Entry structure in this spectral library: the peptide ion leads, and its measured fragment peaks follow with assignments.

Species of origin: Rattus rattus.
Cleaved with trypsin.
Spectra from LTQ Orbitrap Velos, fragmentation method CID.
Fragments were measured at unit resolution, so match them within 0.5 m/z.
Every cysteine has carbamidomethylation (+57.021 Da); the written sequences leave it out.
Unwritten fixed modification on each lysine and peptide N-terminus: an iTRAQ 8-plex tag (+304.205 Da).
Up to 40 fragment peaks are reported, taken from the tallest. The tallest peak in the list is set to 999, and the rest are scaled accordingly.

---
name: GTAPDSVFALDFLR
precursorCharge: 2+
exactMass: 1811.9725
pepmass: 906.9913
mass: [1279.70, 1508.77, 1067.65, 1509.75, 1280.67, 1068.67, 746.51, 435.35, 534.35, 1510.79, 1378.71, 1350.68, 445.33, 1351.70, 1281.69, 463.34, 362.32, 881.58, 1379.73, 516.32, 1069.71, 747.47, 1451.73, 1594.76, 932.59, 734.39, 1452.76, 419.32, 1595.74, 1491.75, 1150.62, 1490.71, 436.35, 506.33, 490.34, 882.57, 1079.62, 1380.70, 1263.72, 1352.72]
I: [999, 897, 871, 775, 701, 606, 546, 523, 439, 326, 322, 283, 250, 241, 233, 212, 209, 202, 202, 195, 188, 183, 179, 177, 173, 172, 149, 148, 133, 124, 119, 115, 107, 101, 96, 96, 94, 92, 92, 92]
ann: ["y11", null, "y9", null, "y11 isotope", "y9 isotope", "b5", "y3 or a2", "b3", null, "b11", "y12", "b2-H2O", "y12 isotope", null, "b2", "b1", "y7", "b11 isotope", "b3-H2O", null, "b5 isotope", "y13", null, "b7", "y6", "y13 isotope", null, null, null, "b9", null, null, "a3", null, "y7 isotope", "b8", null, "b10", null]
Assignment confidence: 99%

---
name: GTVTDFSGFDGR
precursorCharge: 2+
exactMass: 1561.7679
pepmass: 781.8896
mass: [1258.56, 785.42, 1259.55, 1331.63, 1001.53, 1332.60, 232.16, 786.46, 1100.55, 445.32, 362.32, 562.40, 900.45, 1002.52, 638.33, 1201.55, 463.30, 544.36, 1344.59, 925.49, 1240.51, 750.44, 419.35, 645.22, 663.51, 1101.56, 1202.57, 534.36, 1313.67, 1241.54, 1345.57, 901.44, 1420.63, 1012.54, 1342.64, 734.52, 551.27, 1216.64, 619.45, 778.53]
I: [999, 779, 591, 586, 402, 361, 315, 310, 213, 190, 179, 172, 171, 159, 149, 146, 141, 137, 134, 123, 120, 119, 110, 107, 102, 97, 95, 95, 92, 91, 90, 87, 86, 86, 84, 71, 70, 70, 70, 69]
ann: [null, "y7", null, "b10", "y9", "b10 isotope", "y2", "y7 isotope", "y10", "b2-H2O", "b1", "b3", "y8", "y9 isotope", "y6", "y11", "b2", "b3-H2O", null, "b6", null, "a5", null, null, "b4", "y10 isotope", "y11 isotope", "a3", "b10-H2O", null, null, "y8 isotope", null, "b7", null, null, "y5", "b9", null, "b5"]
Assignment confidence: 99%

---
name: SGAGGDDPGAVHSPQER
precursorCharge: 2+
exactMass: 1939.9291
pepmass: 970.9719
mass: [1077.63, 864.51, 1078.59, 865.48, 749.50, 1079.58, 1192.59, 863.78, 1193.56, 753.47, 846.51, 1636.73, 750.44, 616.36, 529.28, 1637.69, 1059.71, 1060.60, 852.52, 520.30, 866.53, 899.65, 1188.58, 935.64, 1325.64, 881.58, 939.88, 1638.75, 855.63, 754.46, 1421.64, 392.30, 903.52, 1089.66, 1412.67, 1549.63, 898.67, 449.32, 934.68, 1061.53]
I: [999, 749, 477, 215, 153, 115, 95, 79, 70, 69, 67, 51, 50, 48, 47, 45, 45, 40, 39, 34, 32, 30, 30, 29, 27, 26, 23, 23, 23, 22, 21, 21, 20, 19, 19, 19, 19, 18, 18, 18]
ann: ["y10", "b7", "y10 isotope", "b7 isotope", "b6", null, "y11", null, "y11 isotope", "y6", "b7-H2O", null, "b6 isotope", null, "y4", null, "y10-H2O", null, "y7", "b3", null, null, "b11", null, "b12", null, null, null, null, "y6 isotope", "y14", "b1", null, "b10", "b13", null, null, "b2", null, null]
Assignment confidence: 99%